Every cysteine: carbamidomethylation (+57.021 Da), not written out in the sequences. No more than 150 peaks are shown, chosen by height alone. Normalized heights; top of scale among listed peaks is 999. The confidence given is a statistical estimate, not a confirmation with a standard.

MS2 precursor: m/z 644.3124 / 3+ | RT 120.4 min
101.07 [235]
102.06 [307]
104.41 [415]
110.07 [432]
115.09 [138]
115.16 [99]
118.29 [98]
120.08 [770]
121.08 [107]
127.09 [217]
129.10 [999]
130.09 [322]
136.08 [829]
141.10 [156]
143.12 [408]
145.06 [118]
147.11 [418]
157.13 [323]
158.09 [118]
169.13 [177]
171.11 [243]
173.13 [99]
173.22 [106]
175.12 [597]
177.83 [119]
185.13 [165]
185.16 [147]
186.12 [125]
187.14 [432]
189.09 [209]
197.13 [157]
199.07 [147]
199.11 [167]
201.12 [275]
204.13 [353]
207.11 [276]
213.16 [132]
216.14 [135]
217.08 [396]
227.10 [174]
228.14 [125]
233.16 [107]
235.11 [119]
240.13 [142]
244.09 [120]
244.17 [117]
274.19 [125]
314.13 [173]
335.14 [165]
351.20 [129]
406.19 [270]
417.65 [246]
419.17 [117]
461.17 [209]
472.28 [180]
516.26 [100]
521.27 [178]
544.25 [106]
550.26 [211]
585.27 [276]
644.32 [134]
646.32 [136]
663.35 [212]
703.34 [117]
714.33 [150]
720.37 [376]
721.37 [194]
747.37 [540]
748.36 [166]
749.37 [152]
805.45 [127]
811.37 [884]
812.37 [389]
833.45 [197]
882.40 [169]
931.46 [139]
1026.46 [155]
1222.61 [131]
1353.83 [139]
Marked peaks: 129.10 y1-H2O; 811.37 y7; 136.08 Y immonium; 120.08 F immonium; 747.37 y7-CH4SO; 147.11 y1; 812.37 y7 isotope; 720.37 b7; 204.13 y2; 130.09 y1-NH3; 102.06 E immonium; 585.27 y5; 406.19 y7++; 663.35 b6; 550.26 b5; 461.17 int. PESM[+15.9949]; 833.45 b8; 721.37 b7 isotope; 521.27 y5-CH4SO; 314.13 int. PES; 882.40 y8; 199.11 b2-NH3; 335.14 int. GNY; 646.32 b6-NH3; 216.14 b2; 351.20 y3; 186.12 y2-H2O; 703.34 b7-NH3; 121.08 F immonium isotope; 516.26 b10-H2O++
ID: SKGNYIGISEAPESM[+15.9949]FGK (prob. 0.99)
Chemical formula: C84H131N21O29S; Monoisotopic mass: 1929.9142 Da; Precursor mass error: +0.6 ppm; Backbone bonds with an ion: 11 of 17; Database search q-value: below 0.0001; Protein: Tyrosine--tRNA ligase (tyrS, Q7WFD0); Taxon: Bordetella bronchiseptica; Order taken from the database: S1-K2, G3-Y5, S9-E10, P12-E13, S14-M15

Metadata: Organism: Bordetella bronchiseptica. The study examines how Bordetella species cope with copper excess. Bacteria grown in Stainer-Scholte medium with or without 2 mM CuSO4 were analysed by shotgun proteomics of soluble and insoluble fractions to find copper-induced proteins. Sample conditions: material: cells; medium: Stainer-Scholte medium. Enzyme used for proteolysis: trypsin. What were the spectra measured on? Q Exactive.